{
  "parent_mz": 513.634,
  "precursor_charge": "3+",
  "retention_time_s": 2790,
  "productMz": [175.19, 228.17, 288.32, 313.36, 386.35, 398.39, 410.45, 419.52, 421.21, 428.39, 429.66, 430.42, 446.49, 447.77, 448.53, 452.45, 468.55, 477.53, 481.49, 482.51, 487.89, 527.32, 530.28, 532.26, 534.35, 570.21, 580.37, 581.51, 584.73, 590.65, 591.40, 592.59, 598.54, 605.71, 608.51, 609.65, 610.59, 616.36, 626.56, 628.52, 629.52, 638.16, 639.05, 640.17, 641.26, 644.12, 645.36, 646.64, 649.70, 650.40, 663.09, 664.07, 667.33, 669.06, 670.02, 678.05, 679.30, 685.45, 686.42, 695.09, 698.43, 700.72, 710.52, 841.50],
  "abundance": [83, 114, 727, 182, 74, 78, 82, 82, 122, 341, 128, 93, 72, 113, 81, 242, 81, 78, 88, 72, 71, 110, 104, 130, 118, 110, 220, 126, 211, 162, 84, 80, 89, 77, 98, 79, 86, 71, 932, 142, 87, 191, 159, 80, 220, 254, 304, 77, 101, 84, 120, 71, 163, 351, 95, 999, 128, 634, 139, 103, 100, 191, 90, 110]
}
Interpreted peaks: 175.19 y1 +R; 288.32 y2 +L; 532.26 y4 +ED; 645.36 y5 +L; 841.50 y7 +PV; 421.21 y7++; 649.70 y11++; 678.05 y12++ +G; 570.21 b6; 698.43 b7 +K; 398.39 b8++ +P; 447.77 b9++ +V; 626.56 b12++ +LED; 669.06 y12-H2O++
Likeliest peptide: ALGEKAKPVLEDLR, 99%
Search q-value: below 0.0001
Protein match: Apolipoprotein A-I (APOA1, P15497)

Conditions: Sample source (organism): Bos taurus. Sample details: material: granulosa cells; setting: small antral follicles 3-6 mm; extract: SDS-PAGE 10 bands, in-gel trypsin digest. The sample was digested using trypsin. Measured on LTQ Orbitrap Velos. Fragment masses are of low resolution, good to about 0.5 m/z.